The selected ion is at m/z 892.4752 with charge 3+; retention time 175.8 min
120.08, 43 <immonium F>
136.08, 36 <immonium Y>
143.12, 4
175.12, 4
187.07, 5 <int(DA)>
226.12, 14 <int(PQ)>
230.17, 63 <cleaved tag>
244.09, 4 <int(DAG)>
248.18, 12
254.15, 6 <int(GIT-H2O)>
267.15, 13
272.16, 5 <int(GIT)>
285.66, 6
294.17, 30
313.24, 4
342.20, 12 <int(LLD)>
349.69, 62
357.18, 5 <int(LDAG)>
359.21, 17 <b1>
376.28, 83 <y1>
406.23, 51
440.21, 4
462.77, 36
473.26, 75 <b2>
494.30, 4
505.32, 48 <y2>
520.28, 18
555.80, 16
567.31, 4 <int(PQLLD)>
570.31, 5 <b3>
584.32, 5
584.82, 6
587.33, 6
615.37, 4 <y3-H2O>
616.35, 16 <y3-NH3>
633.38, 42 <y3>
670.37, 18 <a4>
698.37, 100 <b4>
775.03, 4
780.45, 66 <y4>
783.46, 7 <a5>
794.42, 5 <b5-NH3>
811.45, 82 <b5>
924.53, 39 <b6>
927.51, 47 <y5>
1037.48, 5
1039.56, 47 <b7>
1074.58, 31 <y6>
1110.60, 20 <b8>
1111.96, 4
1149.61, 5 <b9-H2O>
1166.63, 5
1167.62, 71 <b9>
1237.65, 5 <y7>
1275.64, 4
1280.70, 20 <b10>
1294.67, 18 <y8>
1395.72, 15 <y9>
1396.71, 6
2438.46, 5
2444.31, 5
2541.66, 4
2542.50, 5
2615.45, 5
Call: [+229.1629]-ENPQLLDAGITGYFFFQEK[+229.1629] (secure, 99%)
Formula: C120[13C]8H189N25[15N]2O35
Theoretical neutral mass: 2674.4048 Da
Error: -0.4 ppm
Matched intensity: 77%
Source protein: Protein O-glucosyltransferase 3 (POGLUT3, Q7Z4H8)
Location: 331-349
Precursor neutral mass: 2674.404 Da

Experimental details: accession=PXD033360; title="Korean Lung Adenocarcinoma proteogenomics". Derived from Homo sapiens. The sample: material: lung tissue; clinical group: never-smoker lung adenocarcinoma without EGFR or ALK alteration; extract: tryptic peptides, high-pH reversed-phase fraction, global proteome; fraction: 3. Protease used: trypsin. Instrument used: Q Exactive. Fragmentation used: HCD.